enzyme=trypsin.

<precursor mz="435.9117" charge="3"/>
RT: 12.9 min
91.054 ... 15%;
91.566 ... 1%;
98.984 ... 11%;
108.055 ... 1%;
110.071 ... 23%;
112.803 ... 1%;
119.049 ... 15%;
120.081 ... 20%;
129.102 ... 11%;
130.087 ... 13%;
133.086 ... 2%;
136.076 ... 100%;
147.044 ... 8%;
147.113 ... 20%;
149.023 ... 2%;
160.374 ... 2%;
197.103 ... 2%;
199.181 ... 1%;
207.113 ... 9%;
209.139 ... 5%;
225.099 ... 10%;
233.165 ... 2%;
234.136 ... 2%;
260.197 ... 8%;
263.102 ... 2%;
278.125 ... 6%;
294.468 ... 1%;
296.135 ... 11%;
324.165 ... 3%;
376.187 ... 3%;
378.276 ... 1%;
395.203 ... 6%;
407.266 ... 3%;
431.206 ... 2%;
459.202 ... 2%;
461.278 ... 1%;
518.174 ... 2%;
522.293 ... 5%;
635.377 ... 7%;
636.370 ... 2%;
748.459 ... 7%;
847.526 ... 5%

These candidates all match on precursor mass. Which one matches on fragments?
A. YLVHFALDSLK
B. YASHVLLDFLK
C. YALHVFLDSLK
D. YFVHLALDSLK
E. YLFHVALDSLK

YASHVLLDFLK, candidate B. Number of matched b and y ions: 2 for A, 8 for B, 2 for C, 2 for D and 2 for E.

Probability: 99%
Interpreted peaks:
- 147.113: y1
- 260.197: y2
- 407.266: y3
- 522.293: y4
- 635.377: y5
- 748.459: y6
- 847.526: y7
- 459.202: b4
- 129.102: y1-H2O
- 130.087: y1-NH3
- 207.113: a2
- 431.206: a4
- 197.103: internal-SH-CO
- 225.099: internal-SH
- 263.102: internal-DF
- 278.125: internal-ASH-H2O
- 296.135: internal-ASH
- 324.165: internal-SHV
- 376.187: internal-LDF
- 395.203: internal-ASHV
- 110.071: imm H
- 120.081: imm F
- 136.076: imm Y
- 636.370: y5 isotope